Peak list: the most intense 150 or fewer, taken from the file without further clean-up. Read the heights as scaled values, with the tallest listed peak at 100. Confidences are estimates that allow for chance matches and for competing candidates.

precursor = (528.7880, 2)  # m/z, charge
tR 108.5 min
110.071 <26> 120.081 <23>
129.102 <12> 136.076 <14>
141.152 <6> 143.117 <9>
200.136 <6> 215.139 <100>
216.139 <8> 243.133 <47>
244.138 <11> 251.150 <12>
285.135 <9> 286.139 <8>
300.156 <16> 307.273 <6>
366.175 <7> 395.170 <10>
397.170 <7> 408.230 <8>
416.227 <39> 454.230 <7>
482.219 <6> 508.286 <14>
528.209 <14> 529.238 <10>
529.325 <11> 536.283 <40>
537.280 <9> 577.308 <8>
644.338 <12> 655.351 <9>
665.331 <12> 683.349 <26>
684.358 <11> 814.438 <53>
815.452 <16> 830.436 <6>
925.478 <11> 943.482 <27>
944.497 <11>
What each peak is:
y3	416.23
y5	644.34
y7	814.44
y8	943.48
b2	243.13
b3	300.16
b8	925.48
b8-18^2	454.23
a2	215.14
internal-IH	251.15
internal-HF	285.14
internal-GLD	286.14
internal-DIH	366.18
imm. H	110.07
imm. F	120.08
b2 isotope	244.14
Top candidate: IEGLDIHFI
Assignment confidence: secure
Close rivals: none close
PTMs: none; Molecular formula: C50H77N11O14; Calculated mass: 1055.5651 Da; Precursor error: -3.5 ppm; Share of listed intensity explained: 59%; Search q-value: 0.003; Termini: one end was not made by the enzyme; Residues the ladder does not order: D5-I6, H7-F8

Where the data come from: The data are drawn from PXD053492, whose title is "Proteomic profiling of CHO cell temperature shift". Sampled organism(s): Cricetulus griseus. The sample: strain: CHO-K1 (monoclonal antibody producing); material: cells; medium: SFM-II; treatment: 37 °C (no shift). Protease for the digest: trypsin. Acquisition: HCD on Orbitrap Eclipse.